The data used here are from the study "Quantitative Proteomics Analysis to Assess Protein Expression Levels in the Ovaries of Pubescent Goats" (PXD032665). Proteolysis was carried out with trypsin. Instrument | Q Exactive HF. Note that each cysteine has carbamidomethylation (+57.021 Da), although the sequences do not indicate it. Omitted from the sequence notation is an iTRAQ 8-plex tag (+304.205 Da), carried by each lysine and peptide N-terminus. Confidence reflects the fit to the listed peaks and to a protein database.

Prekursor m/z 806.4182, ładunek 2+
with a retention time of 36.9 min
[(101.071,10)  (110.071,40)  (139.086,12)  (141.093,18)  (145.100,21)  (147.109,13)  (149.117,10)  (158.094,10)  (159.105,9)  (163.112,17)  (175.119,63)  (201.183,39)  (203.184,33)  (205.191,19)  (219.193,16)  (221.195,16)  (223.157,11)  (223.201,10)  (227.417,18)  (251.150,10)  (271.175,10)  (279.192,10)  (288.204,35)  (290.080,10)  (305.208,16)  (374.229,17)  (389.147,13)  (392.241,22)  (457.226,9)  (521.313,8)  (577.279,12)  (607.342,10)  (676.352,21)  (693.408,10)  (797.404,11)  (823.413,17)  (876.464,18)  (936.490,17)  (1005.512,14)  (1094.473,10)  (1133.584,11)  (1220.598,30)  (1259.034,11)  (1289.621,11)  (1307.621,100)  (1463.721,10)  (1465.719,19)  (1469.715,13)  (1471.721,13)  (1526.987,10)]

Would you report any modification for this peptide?
No modifications to list.

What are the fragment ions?
ion	m/z
y1 +R	175.119
y2 +L	288.204
y4 +CE	577.279
y5 +V	676.352
y7 +SI	876.464
y8 +E	1005.512
y9 +Q	1133.584
y10 +S	1220.598
b1 +S	392.241
b3 +SQ	607.342
b5 +ES	823.413
b6 +I	936.490
y1-NH3	158.094
y2-NH3	271.175
b9-NH3	1307.621
precursor-H2O++	797.404
internal CE	290.080
Imm-Q	101.071

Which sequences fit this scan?
SSQESIVCELR
Confidence in the match: 99%

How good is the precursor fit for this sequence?
m/z calculated: 806.4193. Resulting error: -1.4 ppm.

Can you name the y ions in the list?
y1, y2, y4, y5, y7, y8, y9 and y10.

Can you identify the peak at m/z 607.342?
At m/z 607.342 the ion is b3, which denotes the first 3 residues (SSQ), charge 1+.